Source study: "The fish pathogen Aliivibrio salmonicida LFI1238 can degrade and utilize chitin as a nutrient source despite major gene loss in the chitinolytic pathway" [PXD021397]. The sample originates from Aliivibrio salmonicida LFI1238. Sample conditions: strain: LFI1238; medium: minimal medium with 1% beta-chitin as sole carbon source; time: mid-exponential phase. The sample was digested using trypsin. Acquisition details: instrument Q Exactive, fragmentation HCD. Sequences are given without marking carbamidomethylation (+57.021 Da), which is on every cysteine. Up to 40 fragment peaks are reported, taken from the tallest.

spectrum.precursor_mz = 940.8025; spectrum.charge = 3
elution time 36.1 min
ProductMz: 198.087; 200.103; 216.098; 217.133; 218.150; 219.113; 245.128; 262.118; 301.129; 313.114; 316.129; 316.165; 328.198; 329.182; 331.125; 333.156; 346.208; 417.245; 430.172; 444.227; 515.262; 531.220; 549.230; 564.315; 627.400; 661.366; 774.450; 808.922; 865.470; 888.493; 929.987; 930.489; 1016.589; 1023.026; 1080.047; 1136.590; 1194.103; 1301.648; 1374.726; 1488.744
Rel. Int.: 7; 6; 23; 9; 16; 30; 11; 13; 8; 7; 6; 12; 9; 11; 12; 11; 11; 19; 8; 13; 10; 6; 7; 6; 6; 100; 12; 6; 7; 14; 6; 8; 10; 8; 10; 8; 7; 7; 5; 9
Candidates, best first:
1) AFNTDLNWELKDQNDKNIPFAQAK (0.99)
Formula: C126H190N34O40
Monoisotopic mass: 2819.3879 Da
Precursor error: -0.8 ppm
Intensity explained: 98%
Backbone bonds with an ion: 18 of 23
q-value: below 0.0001
Taxon: Aliivibrio salmonicida
Neutral mass: 2819.386 Da
Order taken from the database: A1-F2, D12-D15, A23-K24
Labelled peaks:
198.087: NT-H2O internal
200.103: AQ internal
216.098: NT internal
217.133: PF-CO internal
218.150: y2+
219.113: b2+
245.128: PF internal
262.118: FN internal
301.129: NW internal
313.114: NTD-H2O internal
316.129: b3-NH3+
316.165: PFA internal
328.198: y3-H2O+
329.182: y3-NH3+
331.125: NTD internal
333.156: b3+
346.208: y3+
417.245: y4+
430.172: NWE internal
444.227: PFAQ internal
515.262: PFAQA internal
531.220: b5-H2O+
549.230: b5+
564.315: y5+
661.366: y6+
774.450: y7+
808.922: y14++
865.470: y15++
888.493: y8+
929.987: y16++
930.489: y16++ iso1
1016.589: y9+
1023.026: y17++
1080.047: y18++
1136.590: y19++
1194.103: y20++
1301.648: y22++
1488.744: y13+